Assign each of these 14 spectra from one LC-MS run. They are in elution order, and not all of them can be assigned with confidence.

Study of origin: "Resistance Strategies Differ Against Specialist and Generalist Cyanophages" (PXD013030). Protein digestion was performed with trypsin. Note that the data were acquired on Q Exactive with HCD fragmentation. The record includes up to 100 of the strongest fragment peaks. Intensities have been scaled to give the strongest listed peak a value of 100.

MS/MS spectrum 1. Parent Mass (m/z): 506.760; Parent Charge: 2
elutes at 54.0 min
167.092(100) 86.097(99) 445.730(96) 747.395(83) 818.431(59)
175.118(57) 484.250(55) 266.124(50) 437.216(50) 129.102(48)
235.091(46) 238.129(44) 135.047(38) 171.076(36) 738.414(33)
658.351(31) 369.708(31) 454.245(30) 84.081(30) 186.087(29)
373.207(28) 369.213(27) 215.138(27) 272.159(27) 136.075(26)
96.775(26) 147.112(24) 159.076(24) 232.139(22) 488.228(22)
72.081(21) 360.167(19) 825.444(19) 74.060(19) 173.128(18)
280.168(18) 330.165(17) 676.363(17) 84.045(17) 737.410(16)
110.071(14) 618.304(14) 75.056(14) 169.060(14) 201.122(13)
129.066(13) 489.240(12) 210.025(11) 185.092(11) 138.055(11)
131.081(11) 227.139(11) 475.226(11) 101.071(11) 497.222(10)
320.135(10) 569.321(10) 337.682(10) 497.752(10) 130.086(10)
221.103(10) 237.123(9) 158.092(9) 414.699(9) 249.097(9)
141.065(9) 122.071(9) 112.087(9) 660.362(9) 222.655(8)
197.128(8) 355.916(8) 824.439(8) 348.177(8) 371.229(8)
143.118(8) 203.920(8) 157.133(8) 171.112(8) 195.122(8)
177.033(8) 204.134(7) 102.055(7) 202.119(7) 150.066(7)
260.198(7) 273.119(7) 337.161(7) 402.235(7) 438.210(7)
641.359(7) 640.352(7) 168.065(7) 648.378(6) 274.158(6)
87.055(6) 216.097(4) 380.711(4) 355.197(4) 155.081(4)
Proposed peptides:
1) H[Carbamidomethyl]AATITEGR (75%)
2) [Carbamidomethyl]-HAATITEGR (10%)
Explained peaks, taking the likeliest candidate: y1 175.118; y2 232.139; y6 676.363; y7 747.395; y8 818.431; b2 266.124; b3 337.161; b4 438.210; y1-NH3 158.092; y6-H2O 658.351; a1 167.092; a2 238.129; prec-H2O++ 497.752; imm(T) 74.060; imm(E-H2O) 84.045; imm(L/I) 86.097; imm(E) 102.055; imm(H) 110.071; imm(R-NH3) 112.087

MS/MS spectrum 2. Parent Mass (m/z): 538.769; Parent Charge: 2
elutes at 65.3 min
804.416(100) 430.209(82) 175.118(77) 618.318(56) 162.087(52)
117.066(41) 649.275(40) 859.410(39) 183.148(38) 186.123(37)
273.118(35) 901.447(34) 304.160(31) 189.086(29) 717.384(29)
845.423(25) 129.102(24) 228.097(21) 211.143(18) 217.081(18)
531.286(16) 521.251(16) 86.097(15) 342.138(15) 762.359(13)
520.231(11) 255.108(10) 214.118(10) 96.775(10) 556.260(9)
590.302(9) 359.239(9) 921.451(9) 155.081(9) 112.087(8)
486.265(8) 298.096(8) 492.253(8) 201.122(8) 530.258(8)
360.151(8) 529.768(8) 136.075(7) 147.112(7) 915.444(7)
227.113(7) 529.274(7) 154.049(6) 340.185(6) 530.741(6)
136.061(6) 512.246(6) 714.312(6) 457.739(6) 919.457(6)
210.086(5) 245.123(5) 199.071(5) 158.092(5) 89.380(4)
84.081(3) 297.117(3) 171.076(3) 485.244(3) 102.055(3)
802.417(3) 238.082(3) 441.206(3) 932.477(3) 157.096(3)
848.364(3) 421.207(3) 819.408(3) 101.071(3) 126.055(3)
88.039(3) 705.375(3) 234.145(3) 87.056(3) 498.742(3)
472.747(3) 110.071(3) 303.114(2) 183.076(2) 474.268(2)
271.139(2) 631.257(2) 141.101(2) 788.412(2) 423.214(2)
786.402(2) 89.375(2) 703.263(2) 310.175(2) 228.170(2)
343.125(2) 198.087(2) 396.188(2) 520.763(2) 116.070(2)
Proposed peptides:
1) [Carbamidomethyl]-SQSVSGDAIR (80%)
Explained peaks: y1 175.118; y3 359.239; y4 474.268; y5 531.286; y6 618.318; y7 717.384; y8 804.416; y9 932.477; b2 273.118; b3 360.151; y1-NH3 158.092; y8-H2O 786.402; y9-NH3 915.444; y9-H2O++ 457.739; b2-H2O 255.108; b3-H2O 342.138; b3-NH3 343.125; b4-H2O 441.206; a1 117.066; a2 245.123; prec-H2O++ 529.768; prec-NH3++ 530.258; imm(L/I) 86.097; imm(D) 88.039; imm(Q) 101.071; imm(R-NH3) 112.087

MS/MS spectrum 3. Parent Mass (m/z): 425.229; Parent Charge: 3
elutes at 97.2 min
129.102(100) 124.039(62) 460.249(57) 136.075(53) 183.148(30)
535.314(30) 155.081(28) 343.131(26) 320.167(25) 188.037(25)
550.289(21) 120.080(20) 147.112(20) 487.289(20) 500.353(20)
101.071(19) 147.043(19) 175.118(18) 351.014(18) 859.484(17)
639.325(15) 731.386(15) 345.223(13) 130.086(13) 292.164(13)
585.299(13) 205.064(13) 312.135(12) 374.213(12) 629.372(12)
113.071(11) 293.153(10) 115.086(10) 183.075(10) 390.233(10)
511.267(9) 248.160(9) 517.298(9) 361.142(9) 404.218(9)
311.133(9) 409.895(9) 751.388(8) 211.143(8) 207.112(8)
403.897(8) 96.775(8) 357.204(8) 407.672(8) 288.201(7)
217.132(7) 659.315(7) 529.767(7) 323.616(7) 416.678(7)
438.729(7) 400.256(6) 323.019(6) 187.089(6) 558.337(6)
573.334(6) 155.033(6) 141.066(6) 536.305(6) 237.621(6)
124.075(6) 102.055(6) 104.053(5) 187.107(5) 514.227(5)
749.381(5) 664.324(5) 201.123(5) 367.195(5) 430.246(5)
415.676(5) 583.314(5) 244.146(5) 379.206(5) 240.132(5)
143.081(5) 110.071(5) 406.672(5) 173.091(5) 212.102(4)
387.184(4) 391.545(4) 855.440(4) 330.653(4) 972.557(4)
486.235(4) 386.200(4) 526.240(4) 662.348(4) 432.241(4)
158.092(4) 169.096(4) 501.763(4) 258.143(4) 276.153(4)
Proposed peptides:
1) GM[Oxidation]PLKDVIQEK (90%)
Explained peaks: y1 147.112; y2 276.153; y3 404.218; y4 517.298; y6 731.386; y7 859.484; y7++ 430.246; y8 972.557; y9++ 535.314; b2 205.064; b7++ 379.206; y1-H2O 129.102; y1-NH3 130.086; y2-H2O 258.143; y3-H2O 386.200; y3-NH3 387.184; b2-CH4SO 141.066; prec-CH4SO+++ 403.897; imm(Q) 101.071; imm(E) 102.055; imm(M) 104.053

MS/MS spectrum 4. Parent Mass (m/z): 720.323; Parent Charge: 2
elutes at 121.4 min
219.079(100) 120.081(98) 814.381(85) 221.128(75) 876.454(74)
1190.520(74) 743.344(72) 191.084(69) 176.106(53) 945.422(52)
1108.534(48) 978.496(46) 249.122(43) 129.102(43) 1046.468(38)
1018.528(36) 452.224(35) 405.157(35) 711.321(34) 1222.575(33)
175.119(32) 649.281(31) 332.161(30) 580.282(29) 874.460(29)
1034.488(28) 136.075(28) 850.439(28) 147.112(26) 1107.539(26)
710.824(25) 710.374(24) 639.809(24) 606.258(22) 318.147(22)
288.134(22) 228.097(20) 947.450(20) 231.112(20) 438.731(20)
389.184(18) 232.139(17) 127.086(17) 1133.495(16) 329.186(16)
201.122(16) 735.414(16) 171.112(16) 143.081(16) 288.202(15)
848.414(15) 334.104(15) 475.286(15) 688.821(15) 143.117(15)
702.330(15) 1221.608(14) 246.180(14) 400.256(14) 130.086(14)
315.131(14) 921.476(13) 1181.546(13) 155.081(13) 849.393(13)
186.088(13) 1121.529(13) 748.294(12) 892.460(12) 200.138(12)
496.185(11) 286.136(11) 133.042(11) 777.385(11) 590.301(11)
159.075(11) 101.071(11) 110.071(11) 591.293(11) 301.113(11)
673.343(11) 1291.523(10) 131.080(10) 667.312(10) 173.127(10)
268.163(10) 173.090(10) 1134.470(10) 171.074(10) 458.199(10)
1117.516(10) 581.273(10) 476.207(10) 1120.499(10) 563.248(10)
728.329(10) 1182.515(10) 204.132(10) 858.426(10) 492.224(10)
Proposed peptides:
1) FTGSTMAYQGYGR via the M+1 peak (99%)
Explained peaks: y1 175.119; y2 232.139; y4 452.224; y5 580.282; y6 743.344; y7 814.381; y8 945.422; y9 1046.468; y10 1133.495; y11 1190.520; b2 249.122; b2-H2O 231.112; b3-H2O 288.134; b5-H2O 476.207; a2 221.128; imm(Q) 101.071; imm(F) 120.081; imm(Y) 136.075

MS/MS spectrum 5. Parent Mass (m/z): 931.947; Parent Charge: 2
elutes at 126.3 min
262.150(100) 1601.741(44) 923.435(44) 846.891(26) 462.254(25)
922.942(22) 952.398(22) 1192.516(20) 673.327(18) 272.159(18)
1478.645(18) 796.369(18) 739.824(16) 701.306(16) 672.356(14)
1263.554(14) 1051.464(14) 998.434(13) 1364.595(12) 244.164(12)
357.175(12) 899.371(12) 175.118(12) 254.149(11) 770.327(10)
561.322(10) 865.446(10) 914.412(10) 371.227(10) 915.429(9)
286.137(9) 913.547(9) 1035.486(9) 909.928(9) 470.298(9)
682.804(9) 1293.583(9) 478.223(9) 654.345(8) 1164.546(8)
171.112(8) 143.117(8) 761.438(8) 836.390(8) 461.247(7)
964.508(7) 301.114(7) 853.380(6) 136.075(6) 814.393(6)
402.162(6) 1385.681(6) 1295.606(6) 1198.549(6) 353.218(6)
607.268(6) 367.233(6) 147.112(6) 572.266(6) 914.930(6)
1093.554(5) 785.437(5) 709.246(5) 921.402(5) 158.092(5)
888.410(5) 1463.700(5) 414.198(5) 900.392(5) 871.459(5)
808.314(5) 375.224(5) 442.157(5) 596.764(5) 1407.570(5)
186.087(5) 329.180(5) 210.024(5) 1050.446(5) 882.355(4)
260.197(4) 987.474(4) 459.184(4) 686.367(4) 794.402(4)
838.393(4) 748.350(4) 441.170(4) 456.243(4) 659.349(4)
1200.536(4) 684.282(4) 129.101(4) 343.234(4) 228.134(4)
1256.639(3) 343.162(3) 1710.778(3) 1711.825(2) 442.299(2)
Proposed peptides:
1) GITINTAH[Carbamidomethyl]VEYETDSR (90%)
Explained peaks: y1 175.118; y2 262.150; y4 478.223; y5 607.268; y6 770.327; y7 899.371; y8 998.434; y9 1192.516; y9++ 596.764; y10 1263.554; y11 1364.595; y11++ 682.804; y12 1478.645; y12++ 739.824; y13++ 796.369; y14++ 846.891; b2 171.112; b3 272.159; b8 865.446; b9 964.508; b10 1093.554; b11 1256.639; b12 1385.681; b14 1601.741; y1-NH3 158.092; y7-NH3 882.355; b3-H2O 254.149; b4-H2O 367.233; b7-NH3 654.345; a2 143.117; a3 244.164; prec-H2O++ 922.942; prec-NH3++ 923.435; internal-IN 228.134; internal-TIN 329.180; imm(Y) 136.075

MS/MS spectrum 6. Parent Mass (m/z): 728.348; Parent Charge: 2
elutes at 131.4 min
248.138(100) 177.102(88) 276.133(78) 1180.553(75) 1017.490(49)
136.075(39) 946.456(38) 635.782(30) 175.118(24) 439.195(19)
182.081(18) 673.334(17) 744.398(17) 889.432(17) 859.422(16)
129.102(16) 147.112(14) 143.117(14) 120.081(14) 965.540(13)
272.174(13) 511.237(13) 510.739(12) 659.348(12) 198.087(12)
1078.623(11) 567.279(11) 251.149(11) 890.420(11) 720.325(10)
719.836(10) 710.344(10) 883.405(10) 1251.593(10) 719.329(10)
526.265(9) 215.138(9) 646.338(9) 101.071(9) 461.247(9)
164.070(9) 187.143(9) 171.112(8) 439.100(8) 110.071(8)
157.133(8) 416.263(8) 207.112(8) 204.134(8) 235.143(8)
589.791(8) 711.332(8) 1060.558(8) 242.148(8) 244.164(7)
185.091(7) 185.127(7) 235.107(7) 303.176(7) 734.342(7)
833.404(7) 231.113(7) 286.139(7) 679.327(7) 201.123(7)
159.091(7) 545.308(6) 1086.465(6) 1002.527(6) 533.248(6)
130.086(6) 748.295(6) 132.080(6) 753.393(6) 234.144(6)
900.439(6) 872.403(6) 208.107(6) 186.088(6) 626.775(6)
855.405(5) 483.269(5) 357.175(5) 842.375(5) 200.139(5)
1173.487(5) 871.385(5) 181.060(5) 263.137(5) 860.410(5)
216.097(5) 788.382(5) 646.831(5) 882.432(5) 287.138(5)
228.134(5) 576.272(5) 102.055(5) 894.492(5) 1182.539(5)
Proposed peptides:
1) [Carbamidomethyl]-FAYASDAQELQR (85%)
Explained peaks: y1 175.118; y2 303.176; y3 416.263; y6 744.398; y7 859.422; y8 946.456; y9 1017.490; y10 1180.553; y11 1251.593; b2 276.133; b3 439.195; a1 177.102; a2 248.138; prec-NH3++ 719.836; internal-AY-CO 207.112; internal-AY 235.107; internal-LQ 242.148; imm(Q) 101.071; imm(E) 102.055; imm(F) 120.081; imm(Y) 136.075

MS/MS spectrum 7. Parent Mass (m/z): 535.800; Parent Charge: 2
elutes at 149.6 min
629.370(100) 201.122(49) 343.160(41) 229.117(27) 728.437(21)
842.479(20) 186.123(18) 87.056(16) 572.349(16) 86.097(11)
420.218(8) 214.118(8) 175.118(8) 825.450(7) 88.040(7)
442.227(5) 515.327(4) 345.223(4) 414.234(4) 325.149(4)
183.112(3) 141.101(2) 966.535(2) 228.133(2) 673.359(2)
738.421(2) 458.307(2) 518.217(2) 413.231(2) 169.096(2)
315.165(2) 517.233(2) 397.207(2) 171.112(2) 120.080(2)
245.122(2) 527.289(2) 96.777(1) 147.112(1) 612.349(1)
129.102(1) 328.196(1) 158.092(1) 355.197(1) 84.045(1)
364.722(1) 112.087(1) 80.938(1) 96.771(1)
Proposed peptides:
1) DLNVGGGLGIR (99%)
Explained peaks: y1 175.118; y3 345.223; y4 458.307; y5 515.327; y6 572.349; y7 629.370; y8 728.437; y8++ 364.722; y9 842.479; b2 229.117; b3 343.160; b4 442.227; y1-NH3 158.092; y3-NH3 328.196; y7-NH3 612.349; y9-NH3 825.450; y9-NH3++ 413.231; b3-H2O 325.149; a1 88.040; a2 201.122; a3 315.165; a4 414.234; prec-NH3++ 527.289; internal-GL 171.112; internal-NV-CO 186.123; internal-NV 214.118; internal-LN 228.133; imm(L/I) 86.097; imm(N) 87.056; imm(R-NH3) 112.087

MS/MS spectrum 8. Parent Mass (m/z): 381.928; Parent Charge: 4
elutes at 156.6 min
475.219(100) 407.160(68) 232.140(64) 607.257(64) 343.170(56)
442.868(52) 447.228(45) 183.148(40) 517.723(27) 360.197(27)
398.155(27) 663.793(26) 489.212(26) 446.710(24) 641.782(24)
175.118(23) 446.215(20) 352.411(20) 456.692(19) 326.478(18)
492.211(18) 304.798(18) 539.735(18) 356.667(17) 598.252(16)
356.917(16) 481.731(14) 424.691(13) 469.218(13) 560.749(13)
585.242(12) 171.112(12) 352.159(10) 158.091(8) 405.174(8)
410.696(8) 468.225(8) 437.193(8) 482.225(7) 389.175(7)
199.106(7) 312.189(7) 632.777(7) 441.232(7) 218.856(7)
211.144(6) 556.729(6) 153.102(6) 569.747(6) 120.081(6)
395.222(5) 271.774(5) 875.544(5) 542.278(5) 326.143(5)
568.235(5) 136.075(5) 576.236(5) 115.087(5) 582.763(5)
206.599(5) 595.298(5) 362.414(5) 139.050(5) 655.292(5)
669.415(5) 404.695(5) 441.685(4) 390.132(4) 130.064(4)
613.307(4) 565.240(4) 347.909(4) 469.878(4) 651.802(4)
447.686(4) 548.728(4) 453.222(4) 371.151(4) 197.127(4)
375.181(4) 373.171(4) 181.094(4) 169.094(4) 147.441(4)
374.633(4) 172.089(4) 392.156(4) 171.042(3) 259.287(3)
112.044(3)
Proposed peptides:
1) TPLTEAVAAADSQGR with a calcium ion in place of two protons (+37.947 Da) (unlocalised) (90%)
Explained peaks: y1 175.118; y2 232.140; y3 360.197; y4 447.228; y8++ 407.160; y9++ 456.692; y10++ 492.211; y11++ 556.729; y12++ 607.257; y13++ 663.793; y14++++ 356.667; b2 199.106; b3 312.189; b5 542.278; y1-NH3 158.091; y3-NH3 343.170; y3-NH3++ 172.089; y8-H2O++ 398.155; y9-H2O++ 447.686; y12-H2O++ 598.252; b2-H2O 181.094; b4-H2O 395.222; a2 171.112; internal-PL-CO 183.148; internal-PL 211.144; internal-PLTE 441.232; y14++++ 13C 356.917

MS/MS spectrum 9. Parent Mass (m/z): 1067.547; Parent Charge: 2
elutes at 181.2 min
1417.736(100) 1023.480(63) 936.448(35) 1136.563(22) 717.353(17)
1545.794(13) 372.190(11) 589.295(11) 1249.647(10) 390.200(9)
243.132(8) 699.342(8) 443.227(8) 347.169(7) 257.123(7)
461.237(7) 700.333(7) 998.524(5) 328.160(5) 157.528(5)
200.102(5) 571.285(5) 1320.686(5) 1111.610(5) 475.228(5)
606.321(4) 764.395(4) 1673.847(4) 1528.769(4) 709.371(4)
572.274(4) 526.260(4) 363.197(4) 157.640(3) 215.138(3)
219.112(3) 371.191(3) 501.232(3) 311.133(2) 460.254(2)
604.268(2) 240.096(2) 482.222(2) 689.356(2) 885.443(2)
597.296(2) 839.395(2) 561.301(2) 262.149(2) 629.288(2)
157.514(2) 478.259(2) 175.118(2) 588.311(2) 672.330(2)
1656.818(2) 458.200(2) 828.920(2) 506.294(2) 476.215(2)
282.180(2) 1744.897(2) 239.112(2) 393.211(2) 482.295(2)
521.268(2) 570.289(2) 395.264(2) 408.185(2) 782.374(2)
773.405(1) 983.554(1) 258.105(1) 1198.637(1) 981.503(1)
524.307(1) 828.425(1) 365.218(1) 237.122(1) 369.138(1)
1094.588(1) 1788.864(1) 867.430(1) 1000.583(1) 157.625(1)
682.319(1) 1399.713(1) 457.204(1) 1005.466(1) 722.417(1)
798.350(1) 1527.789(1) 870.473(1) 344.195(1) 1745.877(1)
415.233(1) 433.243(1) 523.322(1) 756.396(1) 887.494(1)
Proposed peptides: not identified

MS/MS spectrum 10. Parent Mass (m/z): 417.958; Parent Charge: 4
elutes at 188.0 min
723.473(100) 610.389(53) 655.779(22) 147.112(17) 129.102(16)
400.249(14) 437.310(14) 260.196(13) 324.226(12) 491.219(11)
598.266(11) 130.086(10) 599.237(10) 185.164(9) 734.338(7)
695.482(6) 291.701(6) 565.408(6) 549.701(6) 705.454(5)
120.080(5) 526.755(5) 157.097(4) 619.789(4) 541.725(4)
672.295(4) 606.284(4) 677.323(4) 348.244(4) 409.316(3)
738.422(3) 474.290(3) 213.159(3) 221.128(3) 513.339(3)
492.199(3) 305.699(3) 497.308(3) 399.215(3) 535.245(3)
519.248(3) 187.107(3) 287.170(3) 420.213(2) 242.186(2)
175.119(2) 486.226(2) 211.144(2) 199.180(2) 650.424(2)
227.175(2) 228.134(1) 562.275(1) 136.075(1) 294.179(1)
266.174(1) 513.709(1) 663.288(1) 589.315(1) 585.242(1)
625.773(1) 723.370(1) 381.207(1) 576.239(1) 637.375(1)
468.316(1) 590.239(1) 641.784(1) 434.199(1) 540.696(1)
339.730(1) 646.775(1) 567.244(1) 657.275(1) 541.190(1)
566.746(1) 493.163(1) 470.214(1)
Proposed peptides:
1) IVLGGPYENVDDVLK with a calcium ion in place of two protons (+37.947 Da); the site is not settled (40%)
Explained peaks: y1 147.112; y2 260.196; y4 474.290; y5 589.315; y9++ 566.746; y12++ 672.295; b2 213.159; y1-H2O 129.102; y1-NH3 130.086; y2-H2O 242.186; y12-H2O++ 663.288; a2 185.164; imm(Y) 136.075; y9++ 13C 567.244

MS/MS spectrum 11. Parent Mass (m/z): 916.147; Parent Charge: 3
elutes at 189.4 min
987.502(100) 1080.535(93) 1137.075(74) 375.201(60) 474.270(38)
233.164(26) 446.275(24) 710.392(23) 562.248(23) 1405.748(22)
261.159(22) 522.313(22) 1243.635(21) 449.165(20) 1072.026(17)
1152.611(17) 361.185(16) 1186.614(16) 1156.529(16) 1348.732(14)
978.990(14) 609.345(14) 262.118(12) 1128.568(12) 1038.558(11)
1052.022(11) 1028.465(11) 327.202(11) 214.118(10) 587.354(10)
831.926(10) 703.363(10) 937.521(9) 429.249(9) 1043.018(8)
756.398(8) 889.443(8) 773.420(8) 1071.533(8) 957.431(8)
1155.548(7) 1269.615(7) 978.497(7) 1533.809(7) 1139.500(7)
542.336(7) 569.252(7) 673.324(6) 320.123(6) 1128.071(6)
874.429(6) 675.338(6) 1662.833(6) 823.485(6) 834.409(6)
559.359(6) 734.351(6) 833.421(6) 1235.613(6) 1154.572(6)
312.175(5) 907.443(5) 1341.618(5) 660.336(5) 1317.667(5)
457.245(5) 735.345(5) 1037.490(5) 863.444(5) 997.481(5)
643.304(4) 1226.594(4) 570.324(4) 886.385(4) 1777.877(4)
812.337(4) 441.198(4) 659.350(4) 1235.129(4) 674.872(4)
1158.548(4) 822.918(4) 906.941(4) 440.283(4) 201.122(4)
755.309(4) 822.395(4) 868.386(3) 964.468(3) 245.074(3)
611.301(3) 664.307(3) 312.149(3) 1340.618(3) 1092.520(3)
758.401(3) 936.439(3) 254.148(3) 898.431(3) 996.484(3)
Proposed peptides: no reliable match

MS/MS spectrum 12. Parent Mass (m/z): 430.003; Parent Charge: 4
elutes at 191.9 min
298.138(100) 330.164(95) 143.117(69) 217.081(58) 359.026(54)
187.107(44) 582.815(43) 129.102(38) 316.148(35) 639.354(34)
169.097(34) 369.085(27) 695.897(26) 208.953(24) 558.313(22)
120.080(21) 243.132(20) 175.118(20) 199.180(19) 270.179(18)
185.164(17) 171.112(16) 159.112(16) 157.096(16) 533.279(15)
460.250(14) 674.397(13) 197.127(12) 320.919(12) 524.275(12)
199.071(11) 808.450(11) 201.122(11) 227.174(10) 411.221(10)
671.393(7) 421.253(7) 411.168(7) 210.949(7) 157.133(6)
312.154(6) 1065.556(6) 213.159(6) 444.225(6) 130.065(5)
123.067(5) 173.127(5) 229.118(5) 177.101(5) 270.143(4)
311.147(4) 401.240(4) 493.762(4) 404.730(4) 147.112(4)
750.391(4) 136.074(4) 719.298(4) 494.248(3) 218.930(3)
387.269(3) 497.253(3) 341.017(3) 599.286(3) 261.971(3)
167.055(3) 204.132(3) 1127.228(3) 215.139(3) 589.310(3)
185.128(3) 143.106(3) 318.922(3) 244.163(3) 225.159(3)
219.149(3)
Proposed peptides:
1) GIGVLLVEQHLHFVR (99%)
Explained peaks: y1 175.118; y3 421.253; y4 558.313; y5 671.393; y6 808.450; y6++ 404.730; y8 1065.556; y8++ 533.279; y9++ 582.815; y10++ 639.354; y11++ 695.897; b2 171.112; y7-NH3++ 460.250; y8-H2O++ 524.275; a2 143.117; internal-IGV 270.179; imm(F) 120.080

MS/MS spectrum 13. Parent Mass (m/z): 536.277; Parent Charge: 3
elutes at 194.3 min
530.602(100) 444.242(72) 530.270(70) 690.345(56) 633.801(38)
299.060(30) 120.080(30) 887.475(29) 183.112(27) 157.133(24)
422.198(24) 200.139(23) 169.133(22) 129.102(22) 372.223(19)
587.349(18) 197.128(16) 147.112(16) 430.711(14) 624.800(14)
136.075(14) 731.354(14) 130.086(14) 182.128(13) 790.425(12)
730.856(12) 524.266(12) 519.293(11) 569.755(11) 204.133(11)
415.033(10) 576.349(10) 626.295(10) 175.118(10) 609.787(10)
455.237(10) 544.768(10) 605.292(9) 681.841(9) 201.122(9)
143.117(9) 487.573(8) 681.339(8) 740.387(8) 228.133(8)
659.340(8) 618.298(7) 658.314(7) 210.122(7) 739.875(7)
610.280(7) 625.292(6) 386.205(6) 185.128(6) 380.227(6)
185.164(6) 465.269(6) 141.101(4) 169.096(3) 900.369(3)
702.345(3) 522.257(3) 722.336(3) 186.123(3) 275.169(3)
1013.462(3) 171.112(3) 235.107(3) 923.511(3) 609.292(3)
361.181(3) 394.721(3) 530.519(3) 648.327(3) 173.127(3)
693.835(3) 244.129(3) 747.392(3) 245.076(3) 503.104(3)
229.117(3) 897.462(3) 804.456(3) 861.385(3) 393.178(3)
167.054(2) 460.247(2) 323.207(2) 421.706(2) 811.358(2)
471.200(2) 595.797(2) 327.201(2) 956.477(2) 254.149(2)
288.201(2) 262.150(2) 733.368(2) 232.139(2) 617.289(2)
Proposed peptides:
1) QVIGPVLDVEFPAGK and a calcium ion in place of two protons (+37.947 Da), position not fixed by the fragments (90%)
Explained peaks: y1 147.112; y2 204.133; y3 275.169; y4 372.223; y5 519.293; y6 648.327; y7 747.392; y8 900.369; y9 1013.462; y11++ 605.292; y12++ 633.801; y13++ 690.345; y14++ 739.875; b2 228.133; y1-H2O 129.102; y1-NH3 130.086; y2-H2O 186.123; y12-H2O++ 624.800; y12-NH3++ 625.292; y13-H2O++ 681.339; y13-NH3++ 681.841; y14-NH3++ 731.354; b2-H2O 210.122; b3-H2O 323.207; b4-H2O 380.227; b6-H2O 576.349; a2 200.139; prec-H2O+++ 530.270; prec-NH3+++ 530.602; internal-PA-CO 141.101; internal-IG-CO 143.117; internal-PA 169.096; internal-PV-CO 169.133; internal-IG 171.112; internal-PV 197.128; internal-VE-CO 201.122; internal-VE 229.117; internal-GPV 254.149; imm(F) 120.080

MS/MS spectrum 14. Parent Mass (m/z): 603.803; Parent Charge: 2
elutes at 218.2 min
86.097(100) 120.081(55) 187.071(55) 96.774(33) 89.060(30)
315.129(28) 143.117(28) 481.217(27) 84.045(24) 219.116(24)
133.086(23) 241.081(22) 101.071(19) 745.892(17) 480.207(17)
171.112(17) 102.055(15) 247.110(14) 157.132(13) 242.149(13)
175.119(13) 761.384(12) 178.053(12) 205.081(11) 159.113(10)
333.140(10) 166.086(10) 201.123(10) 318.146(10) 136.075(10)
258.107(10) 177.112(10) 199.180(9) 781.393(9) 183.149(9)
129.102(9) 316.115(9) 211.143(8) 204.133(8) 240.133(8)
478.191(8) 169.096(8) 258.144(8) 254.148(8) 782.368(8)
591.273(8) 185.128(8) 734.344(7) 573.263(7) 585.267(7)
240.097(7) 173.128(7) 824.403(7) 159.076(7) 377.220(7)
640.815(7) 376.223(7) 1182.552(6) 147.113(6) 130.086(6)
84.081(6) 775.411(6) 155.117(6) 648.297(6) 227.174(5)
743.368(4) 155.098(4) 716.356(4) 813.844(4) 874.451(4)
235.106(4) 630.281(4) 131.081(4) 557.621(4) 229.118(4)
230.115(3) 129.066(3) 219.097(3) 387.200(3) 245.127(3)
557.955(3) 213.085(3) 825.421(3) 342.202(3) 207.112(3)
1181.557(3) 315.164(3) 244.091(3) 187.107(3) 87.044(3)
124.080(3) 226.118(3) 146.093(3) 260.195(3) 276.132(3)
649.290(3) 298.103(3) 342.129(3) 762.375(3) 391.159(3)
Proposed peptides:
1) GLSFQDLIQEG (99%)
Explained peaks: y2 205.081; y3 333.140; b2 171.112; b3 258.144; b6 648.297; b7 761.384; y2-H2O 187.071; y3-H2O 315.129; y3-NH3 316.115; b3-H2O 240.133; b4-H2O 387.200; b6-H2O 630.281; b7-H2O 743.368; a2 143.117; internal-DLI 342.202; internal-FQD 391.159; internal-SFQD 478.191; imm(E-H2O) 84.045; imm(L/I) 86.097; imm(Q) 101.071; imm(E) 102.055; imm(F) 120.081